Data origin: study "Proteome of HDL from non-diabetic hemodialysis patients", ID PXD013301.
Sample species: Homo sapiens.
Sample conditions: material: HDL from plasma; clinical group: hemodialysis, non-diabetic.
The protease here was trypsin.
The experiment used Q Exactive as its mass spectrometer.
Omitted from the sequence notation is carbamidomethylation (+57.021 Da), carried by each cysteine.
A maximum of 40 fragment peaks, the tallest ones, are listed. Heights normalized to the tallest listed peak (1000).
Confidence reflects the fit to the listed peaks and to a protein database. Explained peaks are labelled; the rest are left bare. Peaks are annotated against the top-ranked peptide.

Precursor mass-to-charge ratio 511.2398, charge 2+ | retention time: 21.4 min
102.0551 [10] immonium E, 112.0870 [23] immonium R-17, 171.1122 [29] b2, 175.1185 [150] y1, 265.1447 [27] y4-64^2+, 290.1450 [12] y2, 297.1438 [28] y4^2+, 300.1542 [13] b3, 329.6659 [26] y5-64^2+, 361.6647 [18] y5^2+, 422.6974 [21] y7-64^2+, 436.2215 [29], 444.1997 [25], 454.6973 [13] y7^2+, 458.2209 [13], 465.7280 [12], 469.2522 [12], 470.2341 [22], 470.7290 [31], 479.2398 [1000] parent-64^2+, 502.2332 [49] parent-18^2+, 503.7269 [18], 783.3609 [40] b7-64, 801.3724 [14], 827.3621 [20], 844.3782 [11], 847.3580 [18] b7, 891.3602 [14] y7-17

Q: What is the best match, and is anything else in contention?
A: LGEEM[Oxidation]RDR, probability 99%

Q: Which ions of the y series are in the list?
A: y1, y2, y4, y5 and y7.